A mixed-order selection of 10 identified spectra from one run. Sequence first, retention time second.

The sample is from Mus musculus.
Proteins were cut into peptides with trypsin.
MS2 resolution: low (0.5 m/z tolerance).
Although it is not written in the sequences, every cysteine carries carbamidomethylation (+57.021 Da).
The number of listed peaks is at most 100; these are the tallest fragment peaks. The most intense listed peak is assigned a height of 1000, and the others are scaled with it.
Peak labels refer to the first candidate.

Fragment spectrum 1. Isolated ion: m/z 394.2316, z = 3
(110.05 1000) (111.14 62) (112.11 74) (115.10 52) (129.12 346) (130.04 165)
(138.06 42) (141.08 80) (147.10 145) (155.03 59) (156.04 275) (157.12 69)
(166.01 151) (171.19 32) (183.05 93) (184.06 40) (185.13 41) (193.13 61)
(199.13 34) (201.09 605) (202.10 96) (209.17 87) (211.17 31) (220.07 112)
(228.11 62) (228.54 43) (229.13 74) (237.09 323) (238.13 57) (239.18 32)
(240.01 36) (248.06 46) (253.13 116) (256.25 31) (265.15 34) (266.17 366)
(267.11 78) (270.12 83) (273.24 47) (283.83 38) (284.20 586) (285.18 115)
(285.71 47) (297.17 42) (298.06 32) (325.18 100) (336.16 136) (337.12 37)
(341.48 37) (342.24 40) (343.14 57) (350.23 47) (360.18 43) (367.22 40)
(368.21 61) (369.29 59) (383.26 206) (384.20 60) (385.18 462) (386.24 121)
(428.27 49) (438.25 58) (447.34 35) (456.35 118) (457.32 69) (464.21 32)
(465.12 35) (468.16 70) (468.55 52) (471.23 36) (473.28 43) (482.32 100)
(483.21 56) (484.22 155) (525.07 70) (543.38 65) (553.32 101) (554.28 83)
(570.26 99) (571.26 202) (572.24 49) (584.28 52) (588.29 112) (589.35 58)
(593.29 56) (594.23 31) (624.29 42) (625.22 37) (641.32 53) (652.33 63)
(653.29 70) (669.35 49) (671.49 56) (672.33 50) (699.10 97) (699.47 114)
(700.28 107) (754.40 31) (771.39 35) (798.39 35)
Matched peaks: {"y(1)": 147.10, "y(2)": 284.20, "y(3)": 383.26, "y(4)": 482.32, "b(2)": 229.13, "b(3)": 385.18, "b(4)": 484.22, "b(5)": 571.26, "b(6)": 699.47, "b(7)": 798.39, "y(1)-H2O": 129.12, "b(3)-H2O": 367.22, "b(3)-NH3": 368.21, "b(5)-H2O": 553.32, "a(2)": 201.09, "y(2)-H2O or y(7)³⁺": 266.17, "Imm-H": 110.05, "y(3) isotope": 384.20, "b(3) isotope": 386.24, "b(5) isotope": 572.24}
Best candidate: DLRVSQVVHK
Probability: 0.99
RT: 41.8 min

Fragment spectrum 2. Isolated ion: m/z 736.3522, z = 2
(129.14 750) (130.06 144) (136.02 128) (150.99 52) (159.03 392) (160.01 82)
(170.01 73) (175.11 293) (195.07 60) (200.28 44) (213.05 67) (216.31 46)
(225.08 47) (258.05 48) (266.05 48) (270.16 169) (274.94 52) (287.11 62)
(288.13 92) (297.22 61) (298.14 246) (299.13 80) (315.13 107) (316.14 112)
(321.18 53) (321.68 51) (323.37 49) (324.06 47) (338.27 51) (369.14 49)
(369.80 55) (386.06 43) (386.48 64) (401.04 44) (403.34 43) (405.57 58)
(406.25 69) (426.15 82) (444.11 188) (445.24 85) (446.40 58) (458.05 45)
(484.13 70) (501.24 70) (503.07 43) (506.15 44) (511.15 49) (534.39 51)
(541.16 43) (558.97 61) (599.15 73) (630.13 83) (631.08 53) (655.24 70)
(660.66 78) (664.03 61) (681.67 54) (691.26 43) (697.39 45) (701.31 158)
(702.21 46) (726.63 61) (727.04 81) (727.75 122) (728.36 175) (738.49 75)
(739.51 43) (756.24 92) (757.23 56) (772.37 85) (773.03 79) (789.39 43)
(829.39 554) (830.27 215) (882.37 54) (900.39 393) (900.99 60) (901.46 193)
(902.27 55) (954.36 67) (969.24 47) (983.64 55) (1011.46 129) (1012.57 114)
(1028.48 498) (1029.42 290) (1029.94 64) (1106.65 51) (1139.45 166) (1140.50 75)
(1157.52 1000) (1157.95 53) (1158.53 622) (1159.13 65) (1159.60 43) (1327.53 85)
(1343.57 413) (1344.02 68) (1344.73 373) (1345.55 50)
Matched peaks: {"y(1)": 175.11, "y(2)": 338.27, "y(3)": 501.24, "y(4)": 630.13, "y(5)": 701.31, "y(6)": 772.37, "y(7)": 829.39, "y(8)": 900.39, "y(9)": 1028.48, "y(10)": 1157.52, "y(11)": 1343.57, "b(2)": 315.13, "b(3)": 444.11, "y(2)-NH3": 321.18, "y(3)-NH3": 484.13, "y(8)-H2O": 882.37, "y(9)-NH3": 1011.46, "y(10)-H2O": 1139.45, "b(2)-H2O": 297.22, "b(2)-NH3": 298.14, "b(3)-H2O": 426.15, "b(9)-NH3": 954.36, "a(2)": 287.11, "Imm-Y": 136.02, "Imm-W": 159.03, "y(5) isotope": 702.21, "y(7) isotope": 830.27, "y(9) isotope": 1029.42}
Best candidate: KWEQAGAAEYYR
Probability: 0.99
RT: 54.3 min

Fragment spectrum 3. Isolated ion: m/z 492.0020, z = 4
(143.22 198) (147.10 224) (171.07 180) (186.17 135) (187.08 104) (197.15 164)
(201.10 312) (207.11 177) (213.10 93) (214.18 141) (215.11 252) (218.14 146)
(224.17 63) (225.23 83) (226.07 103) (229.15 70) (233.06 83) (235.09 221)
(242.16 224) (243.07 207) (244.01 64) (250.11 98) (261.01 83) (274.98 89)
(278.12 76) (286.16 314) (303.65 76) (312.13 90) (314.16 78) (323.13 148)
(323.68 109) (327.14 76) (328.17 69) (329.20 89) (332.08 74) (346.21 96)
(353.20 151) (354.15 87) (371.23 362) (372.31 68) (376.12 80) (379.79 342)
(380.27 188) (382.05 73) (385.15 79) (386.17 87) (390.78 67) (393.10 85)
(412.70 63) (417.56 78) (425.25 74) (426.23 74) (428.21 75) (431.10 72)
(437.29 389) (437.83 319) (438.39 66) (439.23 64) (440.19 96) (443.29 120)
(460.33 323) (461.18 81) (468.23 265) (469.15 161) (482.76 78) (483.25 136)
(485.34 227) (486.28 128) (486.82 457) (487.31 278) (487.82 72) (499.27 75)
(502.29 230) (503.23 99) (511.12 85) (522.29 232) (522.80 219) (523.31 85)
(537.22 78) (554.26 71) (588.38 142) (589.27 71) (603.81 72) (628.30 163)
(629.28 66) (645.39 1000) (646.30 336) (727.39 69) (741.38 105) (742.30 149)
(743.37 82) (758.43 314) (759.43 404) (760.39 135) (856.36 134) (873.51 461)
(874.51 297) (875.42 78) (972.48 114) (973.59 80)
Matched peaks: {"y(1)": 147.10, "y(2)": 218.14, "y(3)": 346.21, "y(4)": 460.33, "y(5)": 588.38, "y(6)": 645.39, "y(7)": 758.43, "y(7)²⁺": 379.79, "y(8)": 873.51, "y(8)²⁺": 437.29, "y(9)": 972.48, "y(9)²⁺": 486.82, "y(10)²⁺": 522.29, "y(11)²⁺": 603.81, "b(2)": 242.16, "b(3)": 371.23, "b(3)²⁺": 186.17, "b(4)": 485.34, "b(6)": 759.43, "y(2)-NH3": 201.10, "y(3)-NH3": 329.20, "y(4)-NH3": 443.29, "b(2)-H2O": 224.17, "b(2)-NH3": 225.23, "b(3)-H2O": 353.20, "b(4)-NH3": 468.23, "b(6)-NH3": 742.30, "a(2)": 214.18, "b(5)-NH3 or y(6)-NH3": 628.30, "b(3) isotope": 372.31, "y(4) isotope": 461.18, "y(5) isotope": 589.27, "y(6) isotope": 646.30, "b(6)-NH3 isotope": 743.37, "b(6) isotope": 760.39, "y(9) isotope": 973.59}
Best candidate: KLENCNYAVDLGKNQAK
Probability: 0.99
RT: 50.6 min

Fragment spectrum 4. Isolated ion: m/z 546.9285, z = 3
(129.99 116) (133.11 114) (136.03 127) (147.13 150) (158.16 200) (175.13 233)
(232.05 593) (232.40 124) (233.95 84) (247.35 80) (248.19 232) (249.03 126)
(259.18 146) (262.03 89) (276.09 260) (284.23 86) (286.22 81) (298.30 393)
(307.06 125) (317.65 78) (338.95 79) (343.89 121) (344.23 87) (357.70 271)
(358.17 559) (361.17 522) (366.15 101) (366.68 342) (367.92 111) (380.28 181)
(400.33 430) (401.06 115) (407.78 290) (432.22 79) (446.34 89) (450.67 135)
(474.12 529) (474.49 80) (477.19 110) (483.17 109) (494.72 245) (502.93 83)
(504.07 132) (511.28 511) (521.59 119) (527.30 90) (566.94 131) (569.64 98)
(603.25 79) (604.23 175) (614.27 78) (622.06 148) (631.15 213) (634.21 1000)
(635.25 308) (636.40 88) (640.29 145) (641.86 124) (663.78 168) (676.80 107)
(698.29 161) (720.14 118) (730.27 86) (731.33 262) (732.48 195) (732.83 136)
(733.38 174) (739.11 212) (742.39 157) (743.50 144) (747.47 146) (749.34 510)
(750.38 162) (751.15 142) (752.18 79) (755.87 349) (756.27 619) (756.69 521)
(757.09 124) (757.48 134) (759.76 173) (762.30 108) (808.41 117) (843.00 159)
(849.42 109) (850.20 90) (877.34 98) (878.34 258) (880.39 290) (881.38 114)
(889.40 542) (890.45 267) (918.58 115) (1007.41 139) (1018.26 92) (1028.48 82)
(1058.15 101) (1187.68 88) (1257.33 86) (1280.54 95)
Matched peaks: {"y(1)": 175.13, "y(2)": 232.05, "y(3)": 361.17, "y(4)": 474.12, "y(5)": 634.21, "y(5)²⁺": 317.65, "y(6)": 749.34, "y(7)": 880.39, "y(12)²⁺": 756.27, "b(4)": 511.28, "b(6)²⁺": 380.28, "b(10)²⁺": 640.29, "b(12)²⁺": 732.83, "y(5) isotope": 635.25, "y(6) isotope": 750.38, "y(7) isotope": 881.38}
Best candidate: KPRETFMDCLEGR
Probability: 0.99
RT: 64.4 min

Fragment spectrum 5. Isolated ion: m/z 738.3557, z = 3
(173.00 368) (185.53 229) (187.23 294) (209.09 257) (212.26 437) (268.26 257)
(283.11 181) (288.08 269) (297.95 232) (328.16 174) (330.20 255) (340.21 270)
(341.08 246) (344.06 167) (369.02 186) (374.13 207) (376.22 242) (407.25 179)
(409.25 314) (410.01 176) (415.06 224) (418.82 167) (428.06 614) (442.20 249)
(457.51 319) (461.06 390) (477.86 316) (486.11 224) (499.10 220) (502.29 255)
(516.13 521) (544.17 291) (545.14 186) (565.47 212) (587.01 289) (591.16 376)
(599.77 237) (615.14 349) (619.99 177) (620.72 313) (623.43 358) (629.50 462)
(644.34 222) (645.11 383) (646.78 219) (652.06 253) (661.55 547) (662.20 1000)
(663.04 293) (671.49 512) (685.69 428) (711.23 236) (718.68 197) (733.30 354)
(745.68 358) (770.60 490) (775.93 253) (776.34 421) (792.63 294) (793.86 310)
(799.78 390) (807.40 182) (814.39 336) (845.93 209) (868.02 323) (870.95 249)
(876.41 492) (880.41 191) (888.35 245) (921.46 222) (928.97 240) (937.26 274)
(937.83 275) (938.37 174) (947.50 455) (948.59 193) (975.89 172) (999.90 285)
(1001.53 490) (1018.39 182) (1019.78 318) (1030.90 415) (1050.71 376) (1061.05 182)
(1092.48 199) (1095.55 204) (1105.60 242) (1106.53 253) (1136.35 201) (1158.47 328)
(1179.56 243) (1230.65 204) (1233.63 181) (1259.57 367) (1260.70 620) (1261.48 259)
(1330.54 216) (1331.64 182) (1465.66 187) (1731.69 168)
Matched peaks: {"y(4)": 374.13, "y(6)": 591.16, "y(7)": 662.20, "y(9)": 876.41, "y(10)": 947.50, "y(11)": 1018.39, "y(12)": 1105.60, "y(14)": 1259.57, "y(15)": 1330.54, "y(19)²⁺": 888.35, "y(20)²⁺": 937.83, "y(21)²⁺": 1001.53, "b(3)": 212.26, "b(4)": 340.21, "b(9)²⁺": 442.20, "b(10)²⁺": 477.86, "b(17)²⁺": 776.34, "b(23)²⁺": 1019.78, "y(7)-H2O": 644.34, "y(7) isotope": 663.04, "y(10) isotope": 948.59, "y(15) isotope": 1331.64}
Best candidate: GPGQVSGYHAPGSAATLACGGAAR
Probability: 0.99
RT: 65.7 min

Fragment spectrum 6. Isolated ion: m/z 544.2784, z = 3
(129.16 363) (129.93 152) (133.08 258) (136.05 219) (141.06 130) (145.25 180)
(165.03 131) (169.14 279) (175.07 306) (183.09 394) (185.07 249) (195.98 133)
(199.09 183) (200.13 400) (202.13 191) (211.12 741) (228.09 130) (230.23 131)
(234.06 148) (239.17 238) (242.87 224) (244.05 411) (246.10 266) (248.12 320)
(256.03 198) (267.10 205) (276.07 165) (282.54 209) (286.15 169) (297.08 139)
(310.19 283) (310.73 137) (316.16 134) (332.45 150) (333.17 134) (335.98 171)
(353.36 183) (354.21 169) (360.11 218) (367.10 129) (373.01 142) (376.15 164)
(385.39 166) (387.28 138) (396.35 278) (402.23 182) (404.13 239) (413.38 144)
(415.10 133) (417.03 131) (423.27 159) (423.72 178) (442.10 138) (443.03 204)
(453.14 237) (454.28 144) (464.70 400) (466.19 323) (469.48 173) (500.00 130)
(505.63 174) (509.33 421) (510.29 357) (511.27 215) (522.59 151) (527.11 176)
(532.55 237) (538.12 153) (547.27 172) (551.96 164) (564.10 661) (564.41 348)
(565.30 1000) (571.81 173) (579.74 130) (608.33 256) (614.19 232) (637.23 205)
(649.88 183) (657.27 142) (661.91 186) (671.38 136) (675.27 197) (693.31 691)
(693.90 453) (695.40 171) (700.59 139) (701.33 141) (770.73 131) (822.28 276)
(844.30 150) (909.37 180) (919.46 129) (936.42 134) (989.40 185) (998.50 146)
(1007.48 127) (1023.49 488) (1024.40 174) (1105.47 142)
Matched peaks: {"y(1)": 175.07, "y(2)": 276.07, "y(3)": 404.13, "y(4)": 564.10, "y(5)": 693.31, "y(6)": 822.28, "y(7)": 936.42, "y(8)": 1023.49, "b(2)": 200.13, "b(5)": 509.33, "b(6)": 608.33, "b(7)": 695.40, "b(11)²⁺": 614.19, "b(4) or b(8)-H2O²⁺": 396.35, "y(8) isotope": 1024.40}
Best candidate: AKVPLVSNEECQTR
Probability: 0.99
RT: 47.7 min

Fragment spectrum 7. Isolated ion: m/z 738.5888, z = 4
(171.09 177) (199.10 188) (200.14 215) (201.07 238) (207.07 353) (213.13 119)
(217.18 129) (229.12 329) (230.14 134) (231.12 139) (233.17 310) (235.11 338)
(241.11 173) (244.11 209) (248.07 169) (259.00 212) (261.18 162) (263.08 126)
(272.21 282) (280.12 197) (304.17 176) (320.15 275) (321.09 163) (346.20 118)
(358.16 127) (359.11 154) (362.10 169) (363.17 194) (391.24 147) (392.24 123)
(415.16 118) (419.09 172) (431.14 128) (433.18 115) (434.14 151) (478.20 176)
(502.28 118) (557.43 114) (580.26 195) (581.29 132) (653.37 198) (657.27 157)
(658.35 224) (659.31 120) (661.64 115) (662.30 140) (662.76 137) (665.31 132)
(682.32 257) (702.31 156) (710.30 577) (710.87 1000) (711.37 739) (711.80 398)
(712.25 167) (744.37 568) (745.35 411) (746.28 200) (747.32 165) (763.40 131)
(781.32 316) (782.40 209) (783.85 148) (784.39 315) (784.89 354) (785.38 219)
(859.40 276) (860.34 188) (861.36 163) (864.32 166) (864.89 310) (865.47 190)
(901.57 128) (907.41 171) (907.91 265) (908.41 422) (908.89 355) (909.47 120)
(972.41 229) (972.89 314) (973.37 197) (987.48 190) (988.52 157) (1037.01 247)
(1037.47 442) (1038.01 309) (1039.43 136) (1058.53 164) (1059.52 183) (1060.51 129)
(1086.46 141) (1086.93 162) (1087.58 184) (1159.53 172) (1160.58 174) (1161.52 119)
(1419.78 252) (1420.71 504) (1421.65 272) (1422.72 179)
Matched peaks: {"y(2)": 272.21, "y(5)": 657.27, "y(6)": 744.37, "y(7)": 859.40, "y(8)": 987.48, "y(9)": 1058.53, "y(10)": 1159.53, "y(10)²⁺": 580.26, "y(12)": 1419.78, "y(12)²⁺": 710.30, "y(13)²⁺": 784.39, "y(15)²⁺": 907.91, "y(16)²⁺": 972.41, "y(18)²⁺": 1086.46, "b(2)": 235.11, "b(3)": 363.17, "b(4)": 478.20, "b(6)": 682.32, "b(7)": 781.32, "b(18)-H2O²⁺": 1038.01, "a(2)": 207.07, "y(7) isotope": 860.34}
Best candidate: YAQDFGVVEESCFPYTAKDSPCKPR
Probability: 0.99
RT: 96.0 min

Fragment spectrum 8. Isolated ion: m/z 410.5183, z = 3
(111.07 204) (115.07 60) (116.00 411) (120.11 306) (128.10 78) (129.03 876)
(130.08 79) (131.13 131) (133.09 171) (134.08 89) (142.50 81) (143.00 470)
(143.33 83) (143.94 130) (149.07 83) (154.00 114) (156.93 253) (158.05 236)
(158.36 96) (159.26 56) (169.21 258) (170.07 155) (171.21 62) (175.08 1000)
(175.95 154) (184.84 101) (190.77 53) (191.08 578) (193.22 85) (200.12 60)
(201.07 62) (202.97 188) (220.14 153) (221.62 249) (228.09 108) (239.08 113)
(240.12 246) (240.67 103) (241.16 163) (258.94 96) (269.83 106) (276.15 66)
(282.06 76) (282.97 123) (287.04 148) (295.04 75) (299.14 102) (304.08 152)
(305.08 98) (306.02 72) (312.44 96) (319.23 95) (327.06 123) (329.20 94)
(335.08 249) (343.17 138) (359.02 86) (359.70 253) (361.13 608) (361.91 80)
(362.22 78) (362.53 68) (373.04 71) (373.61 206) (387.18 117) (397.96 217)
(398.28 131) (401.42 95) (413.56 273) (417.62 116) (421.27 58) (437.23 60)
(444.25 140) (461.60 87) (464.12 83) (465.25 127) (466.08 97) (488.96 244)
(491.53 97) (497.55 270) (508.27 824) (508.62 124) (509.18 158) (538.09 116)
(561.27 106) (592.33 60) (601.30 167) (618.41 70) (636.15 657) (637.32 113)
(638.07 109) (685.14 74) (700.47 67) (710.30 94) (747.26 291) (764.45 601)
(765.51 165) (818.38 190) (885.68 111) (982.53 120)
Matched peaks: {"y(1)": 175.08, "y(2)": 304.08, "y(3)": 361.13, "y(4)": 508.27, "y(5)": 636.15, "y(6)": 764.45, "y(8)": 982.53, "b(3)": 335.08, "y(3)-H2O": 343.17, "Imm-F": 120.11, "y(5) isotope": 637.32, "y(6) isotope": 765.51}
Best candidate: CSSMQKFGER
Probability: 0.99
RT: 28.9 min

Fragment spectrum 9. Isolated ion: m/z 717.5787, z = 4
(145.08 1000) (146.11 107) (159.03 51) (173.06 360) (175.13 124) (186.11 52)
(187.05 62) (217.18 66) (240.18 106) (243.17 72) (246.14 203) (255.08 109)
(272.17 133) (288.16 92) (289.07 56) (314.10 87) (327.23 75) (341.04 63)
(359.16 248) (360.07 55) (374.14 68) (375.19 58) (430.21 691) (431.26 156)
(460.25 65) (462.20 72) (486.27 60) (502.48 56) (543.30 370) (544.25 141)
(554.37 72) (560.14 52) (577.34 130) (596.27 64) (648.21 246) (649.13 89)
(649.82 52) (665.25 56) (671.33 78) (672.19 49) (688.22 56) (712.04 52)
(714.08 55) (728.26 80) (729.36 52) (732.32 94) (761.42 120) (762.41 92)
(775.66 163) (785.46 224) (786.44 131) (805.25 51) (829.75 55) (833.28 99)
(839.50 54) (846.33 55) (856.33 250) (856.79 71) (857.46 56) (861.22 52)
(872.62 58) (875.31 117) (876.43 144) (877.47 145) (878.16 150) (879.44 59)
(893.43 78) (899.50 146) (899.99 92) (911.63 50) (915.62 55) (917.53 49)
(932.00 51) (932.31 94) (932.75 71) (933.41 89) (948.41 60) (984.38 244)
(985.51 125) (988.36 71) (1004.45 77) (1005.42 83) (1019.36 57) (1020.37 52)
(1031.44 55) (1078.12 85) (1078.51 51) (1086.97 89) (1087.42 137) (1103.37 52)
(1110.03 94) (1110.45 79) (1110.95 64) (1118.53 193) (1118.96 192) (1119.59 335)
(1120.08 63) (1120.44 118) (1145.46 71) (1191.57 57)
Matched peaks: {"y(1)": 175.13, "y(2)": 272.17, "y(3)": 359.16, "y(4)": 430.21, "y(5)": 543.30, "y(6)": 671.33, "y(8)": 785.46, "y(9)": 856.33, "y(10)": 984.38, "y(17)²⁺": 932.31, "y(20)²⁺": 1118.53, "b(2)": 173.06, "b(3)": 288.16, "b(8)": 876.43, "b(9)": 1005.42, "b(11)": 1191.57, "b(11)²⁺": 596.27, "b(21)³⁺": 775.66, "y(2)-NH3": 255.08, "b(9)-NH3": 988.36, "a(2)": 145.08, "y(3) isotope": 360.07, "y(4) isotope": 431.26, "y(5) isotope": 544.25, "y(8) isotope": 786.44, "y(10) isotope": 985.51}
Best candidate: TADSEKPFEDAQEM[Oxidation]CKQAGGQLASPR
Probability: 0.99
RT: 67.6 min

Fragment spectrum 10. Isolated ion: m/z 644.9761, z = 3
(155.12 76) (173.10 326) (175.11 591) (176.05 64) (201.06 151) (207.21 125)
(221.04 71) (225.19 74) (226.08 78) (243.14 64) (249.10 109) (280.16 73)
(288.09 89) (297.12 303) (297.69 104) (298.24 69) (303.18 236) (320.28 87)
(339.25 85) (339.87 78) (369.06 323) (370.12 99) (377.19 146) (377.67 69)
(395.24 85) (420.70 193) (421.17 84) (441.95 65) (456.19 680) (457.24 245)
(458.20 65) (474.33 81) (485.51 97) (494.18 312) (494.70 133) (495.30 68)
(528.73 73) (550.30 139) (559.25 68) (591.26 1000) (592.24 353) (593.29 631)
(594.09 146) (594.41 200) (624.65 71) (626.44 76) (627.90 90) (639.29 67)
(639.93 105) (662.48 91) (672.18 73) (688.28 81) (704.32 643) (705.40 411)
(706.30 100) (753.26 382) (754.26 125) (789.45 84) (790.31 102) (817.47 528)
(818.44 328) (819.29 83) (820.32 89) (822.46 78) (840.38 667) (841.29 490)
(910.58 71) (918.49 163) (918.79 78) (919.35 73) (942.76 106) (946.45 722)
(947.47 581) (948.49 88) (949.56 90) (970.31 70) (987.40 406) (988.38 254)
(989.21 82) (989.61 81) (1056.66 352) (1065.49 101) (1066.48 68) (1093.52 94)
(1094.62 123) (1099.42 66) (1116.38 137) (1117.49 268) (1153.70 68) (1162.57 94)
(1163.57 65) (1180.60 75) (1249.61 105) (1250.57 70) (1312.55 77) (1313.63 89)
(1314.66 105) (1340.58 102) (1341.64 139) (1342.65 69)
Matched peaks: {"y(1)": 175.11, "y(3)": 369.06, "y(4)": 456.19, "y(5)": 593.29, "y(5)²⁺": 297.12, "y(6)": 753.26, "y(6)²⁺": 377.19, "y(7)": 840.38, "y(7)²⁺": 420.70, "y(8)": 987.40, "y(8)²⁺": 494.18, "y(9)": 1116.38, "b(2)": 320.28, "b(5)": 591.26, "b(6)": 704.32, "b(7)": 817.47, "b(8)": 946.45, "b(9)": 1093.52, "b(10)": 1180.60, "b(11)": 1340.58, "y(9)-NH3": 1099.42, "b(2)-NH3": 303.18, "b(10)-H2O": 1162.57, "a(7)": 789.45, "y(3) isotope": 370.12, "y(4) isotope": 457.24, "b(5) isotope": 592.24, "y(5) isotope": 594.09, "y(6) isotope": 754.26, "b(7) isotope": 818.44, "y(8) isotope": 988.38}
Best candidate: YRVGDLLEFSCHSGHR
Probability: 0.99
RT: 80.3 min